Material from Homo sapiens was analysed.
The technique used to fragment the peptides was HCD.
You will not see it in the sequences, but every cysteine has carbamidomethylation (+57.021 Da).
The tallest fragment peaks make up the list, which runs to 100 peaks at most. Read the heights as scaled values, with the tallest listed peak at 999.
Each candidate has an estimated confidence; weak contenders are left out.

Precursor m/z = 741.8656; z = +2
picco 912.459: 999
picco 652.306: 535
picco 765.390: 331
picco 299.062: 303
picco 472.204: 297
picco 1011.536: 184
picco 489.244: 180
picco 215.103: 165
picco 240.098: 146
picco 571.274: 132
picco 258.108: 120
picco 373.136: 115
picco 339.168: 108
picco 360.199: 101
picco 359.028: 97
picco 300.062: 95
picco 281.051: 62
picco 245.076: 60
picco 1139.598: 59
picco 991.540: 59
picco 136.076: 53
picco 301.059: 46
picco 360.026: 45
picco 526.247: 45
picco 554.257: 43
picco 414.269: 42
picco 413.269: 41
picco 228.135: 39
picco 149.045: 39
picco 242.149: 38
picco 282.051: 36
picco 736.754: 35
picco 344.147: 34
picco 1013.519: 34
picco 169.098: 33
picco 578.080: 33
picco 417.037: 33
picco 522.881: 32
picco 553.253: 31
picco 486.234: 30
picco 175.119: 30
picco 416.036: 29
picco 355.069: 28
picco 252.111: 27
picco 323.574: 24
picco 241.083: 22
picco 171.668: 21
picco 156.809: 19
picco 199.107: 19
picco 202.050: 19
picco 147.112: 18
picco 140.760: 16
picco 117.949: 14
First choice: VDEQVFLYENAR (prob. 0.99)
Formula: C66H99N17O22
Theoretical neutral mass: 1481.7151 Da
Cleavages seen: 9 of 11
Protein's organism: Homo sapiens
Observed mass: 1481.717 Da
Residues the ladder does not order: V1-D2, N10-A11
Fragment annotation: imm(Y) 136.08 | y1 175.12 | b2 215.10 | int QV 228.14 | int EQ-18 240.10 | int DE 245.08 | int EQ 258.11 | b3 344.15 | y3 360.20 | int DEQ 373.14 | b4 472.20 | y4 489.24 | b5 571.27 | y5 652.31 | y6 765.39 | y7 912.46 | y8 1011.54